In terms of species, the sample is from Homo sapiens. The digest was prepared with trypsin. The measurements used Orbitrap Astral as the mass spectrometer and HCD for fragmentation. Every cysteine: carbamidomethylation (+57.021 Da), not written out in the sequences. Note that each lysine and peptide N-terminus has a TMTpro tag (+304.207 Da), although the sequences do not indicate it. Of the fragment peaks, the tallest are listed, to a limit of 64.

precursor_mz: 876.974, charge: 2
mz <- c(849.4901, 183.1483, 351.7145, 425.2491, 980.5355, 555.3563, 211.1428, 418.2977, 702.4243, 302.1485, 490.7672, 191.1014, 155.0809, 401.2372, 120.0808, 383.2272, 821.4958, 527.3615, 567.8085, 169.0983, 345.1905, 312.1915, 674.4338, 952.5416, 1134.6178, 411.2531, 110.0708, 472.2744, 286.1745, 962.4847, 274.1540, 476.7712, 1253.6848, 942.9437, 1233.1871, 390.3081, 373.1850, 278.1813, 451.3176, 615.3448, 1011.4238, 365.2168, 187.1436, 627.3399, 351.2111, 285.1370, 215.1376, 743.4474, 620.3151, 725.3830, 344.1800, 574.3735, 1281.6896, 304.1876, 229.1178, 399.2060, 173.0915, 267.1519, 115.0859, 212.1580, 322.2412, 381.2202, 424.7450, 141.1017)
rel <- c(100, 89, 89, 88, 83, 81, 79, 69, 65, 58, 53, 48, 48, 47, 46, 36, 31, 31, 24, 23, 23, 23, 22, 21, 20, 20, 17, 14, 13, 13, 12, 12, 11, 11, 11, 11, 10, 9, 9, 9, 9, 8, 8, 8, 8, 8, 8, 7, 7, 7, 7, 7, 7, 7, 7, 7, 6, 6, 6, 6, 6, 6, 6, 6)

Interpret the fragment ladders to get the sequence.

The neutral mass is 1751.933 Da for the 2+ precursor at m/z 876.974.

y-ion ladder, read starting at the C-terminus, from H2O plus a proton (19.018):
y2 191.1014: +172.0836 = a gap that could be A + T
y3 304.1876: +113.0862 = L/I
y4 401.2372: +97.0496 = P
y5 472.2744: +71.0372 = A
Whole peptide (MH+) minus the last y ion: 1280.67 = unidentified residues

The b-ion series, read from the N-terminus, with a start of 1.007 (one proton):
b1 418.2977: +417.2904 = L/I with the terminal +304.21
b2 555.3563: +137.0586 = H
b3 702.4243: +147.0680 = F
b4 849.4901: +147.0658 = F
b5 980.5355: +131.0454 = M
b7 1134.6178: +154.0823 = a gap that could be G + P
b8 1281.6896: +147.0718 = F

These steps get as far as LHFFM[gap 154.0823]FAPL[gap 172.0836], leaving the gaps open. L is written for L/I.

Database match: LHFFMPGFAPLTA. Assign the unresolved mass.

154.0823 = PG (calculated 154.074)
172.0836 = TA (calculated 172.085)
Total: 1751.939 Da calculated, 1751.933 Da from the precursor.

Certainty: very high, 99%
Peak assignments:
m/z 110.0708: H immonium
m/z 120.0808: F immonium
m/z 141.1017: internal AP-CO
m/z 155.0809: internal PG
m/z 169.0983: internal AP
m/z 173.0915: y2-H2O
m/z 183.1483: internal PL-CO
m/z 187.1436: internal LT-CO
m/z 191.1014: y2
m/z 211.1428: internal PL
m/z 215.1376: internal LT
m/z 286.1745: y3-H2O
m/z 302.1485: internal PGF
m/z 304.1876: y3
m/z 312.1915: internal PLT
m/z 373.1850: internal PGFA
m/z 383.2272: y4-H2O
m/z 390.3081: a1
m/z 401.2372: y4
m/z 418.2977: b1
m/z 472.2744: y5
m/z 527.3615: a2
m/z 555.3563: b2
m/z 567.8085: b7²⁺
m/z 674.4338: a3
m/z 702.4243: b3
m/z 725.3830: b10²⁺
m/z 821.4958: a4
m/z 849.4901: b4
m/z 952.5416: a5
m/z 980.5355: b5
m/z 1134.6178: b7
m/z 1253.6848: a8
m/z 1281.6896: b8